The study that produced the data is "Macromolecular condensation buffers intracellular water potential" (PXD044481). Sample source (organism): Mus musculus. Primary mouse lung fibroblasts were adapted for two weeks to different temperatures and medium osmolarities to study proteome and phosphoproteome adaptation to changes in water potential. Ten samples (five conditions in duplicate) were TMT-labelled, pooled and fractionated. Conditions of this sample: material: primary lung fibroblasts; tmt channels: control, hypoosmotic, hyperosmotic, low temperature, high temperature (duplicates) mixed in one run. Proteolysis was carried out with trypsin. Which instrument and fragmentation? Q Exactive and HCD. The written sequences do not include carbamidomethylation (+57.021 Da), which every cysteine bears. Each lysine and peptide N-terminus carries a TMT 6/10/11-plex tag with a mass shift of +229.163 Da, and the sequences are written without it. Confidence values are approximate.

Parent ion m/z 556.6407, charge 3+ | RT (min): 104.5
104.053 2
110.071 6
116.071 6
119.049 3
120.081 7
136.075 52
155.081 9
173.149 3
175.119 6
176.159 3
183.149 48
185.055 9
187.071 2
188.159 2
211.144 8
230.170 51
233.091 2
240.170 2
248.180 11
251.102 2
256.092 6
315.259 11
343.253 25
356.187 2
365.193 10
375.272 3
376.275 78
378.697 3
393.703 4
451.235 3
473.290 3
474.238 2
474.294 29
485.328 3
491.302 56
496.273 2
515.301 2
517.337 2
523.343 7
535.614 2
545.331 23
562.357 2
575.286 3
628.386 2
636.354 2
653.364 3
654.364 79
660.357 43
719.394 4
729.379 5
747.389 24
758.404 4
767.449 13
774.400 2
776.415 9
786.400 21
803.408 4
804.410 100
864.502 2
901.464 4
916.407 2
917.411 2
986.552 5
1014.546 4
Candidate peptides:
1) IMADSGPIYDK, 99%
Mods: only the fixed ones | Monoisotopic mass: 1666.9006 Da | Matched intensity: 84% | Bond coverage: 10 of 10 | Protein: Thrombospondin-1 (Thbs1, P35441) | Protein positions: 1131-1141 | Species: Mus musculus | Order not fixed by the main ion series: none
Fragment matches: imm(M) = 104.053; imm(Y) = 136.075; int GP = 155.081; int PI-CO = 183.149; int AD = 187.071; int PI = 211.144; cleaved tag = 230.170; a1 = 315.259; b1 = 343.253; y1 = 376.275; y2-H2O = 473.290; b2 = 474.294; y2 = 491.302; a3 = 517.337; b3 = 545.331; y3-H2O = 636.354; y3 = 654.364; b4 = 660.357; a5 = 719.394; b5-H2O = 729.379; b5 = 747.389; y4 = 767.449; a6 = 776.415; b6-H2O = 786.400; b6 = 804.410; y5 = 864.502; b7 = 901.464; a8 = 986.552; b8 = 1014.546